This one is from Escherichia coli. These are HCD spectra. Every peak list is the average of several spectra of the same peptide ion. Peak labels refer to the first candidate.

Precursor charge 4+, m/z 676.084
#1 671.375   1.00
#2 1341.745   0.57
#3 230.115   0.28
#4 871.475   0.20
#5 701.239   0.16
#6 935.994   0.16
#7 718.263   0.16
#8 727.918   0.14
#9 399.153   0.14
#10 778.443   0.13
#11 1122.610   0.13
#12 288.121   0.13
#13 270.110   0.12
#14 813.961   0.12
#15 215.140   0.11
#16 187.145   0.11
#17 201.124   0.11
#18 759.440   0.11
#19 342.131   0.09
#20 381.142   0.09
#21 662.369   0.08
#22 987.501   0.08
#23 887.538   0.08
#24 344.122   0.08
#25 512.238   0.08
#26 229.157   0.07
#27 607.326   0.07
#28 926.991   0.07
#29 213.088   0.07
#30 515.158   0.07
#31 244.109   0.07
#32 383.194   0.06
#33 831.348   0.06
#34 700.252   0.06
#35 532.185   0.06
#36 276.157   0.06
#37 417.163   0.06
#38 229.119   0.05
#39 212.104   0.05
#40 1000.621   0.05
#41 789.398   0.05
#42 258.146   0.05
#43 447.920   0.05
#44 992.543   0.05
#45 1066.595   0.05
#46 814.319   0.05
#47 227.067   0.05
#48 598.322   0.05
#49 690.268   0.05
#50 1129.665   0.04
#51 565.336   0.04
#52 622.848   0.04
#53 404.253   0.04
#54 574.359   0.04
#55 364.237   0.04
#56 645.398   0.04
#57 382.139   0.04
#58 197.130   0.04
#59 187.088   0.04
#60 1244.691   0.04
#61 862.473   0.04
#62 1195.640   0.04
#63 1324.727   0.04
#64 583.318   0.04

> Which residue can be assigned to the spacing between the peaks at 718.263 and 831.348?
That is a gap of 113.085, so it matches leucine or isoleucine (L/I) (residue mass 113.084).

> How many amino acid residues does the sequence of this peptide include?
It has 25 residues.

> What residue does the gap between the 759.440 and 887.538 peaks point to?
Between the peaks lies a gap of 128.098, matching lysine (K), for which the residue mass is 128.095.

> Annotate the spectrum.
y2 (276.157), y3 (404.253), y5 (574.359), y6 (645.398), y7 (759.440), y8 (887.538), y9 (1000.621), y10 (1129.665), y10++ (565.336), y11 (1244.691), y11++ (622.848), y12 (1341.745), y12++ (671.375), y12+++ (447.920), y13++ (727.918), y14++ (778.443), y15++ (813.961), y16++ (871.475), y17++ (935.994), y18++ (992.543), b4 (344.122), b6 (532.185), b7 (718.263), b8 (831.348), y2-H2O (258.146), y12-NH3 (1324.727), y12-H2O++ (662.369), y16-H2O++ (862.473), y17-H2O++ (926.991), b6-NH3 (515.158), b7-H2O (700.252), b7-NH3 (701.239), b8-NH3 (814.319), a7 (690.268), int TI-CO (187.145), int TI-H2O (197.130), int PD (213.088), int TI (215.140), int GW (244.109), int DAT-H2O (270.110), int DAT (288.121), int PDE (342.131), int EDAT (417.163), int PDELK (583.318)

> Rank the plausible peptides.
  NGGDMGWLEDATIPDELKNAGLKEK (confident)

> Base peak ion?
The peak at m/z 671.375 is y12++: the last 12 residues (PDELKNAGLKEK), charge 2+.

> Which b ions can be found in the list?
b4, b6, b7 and b8.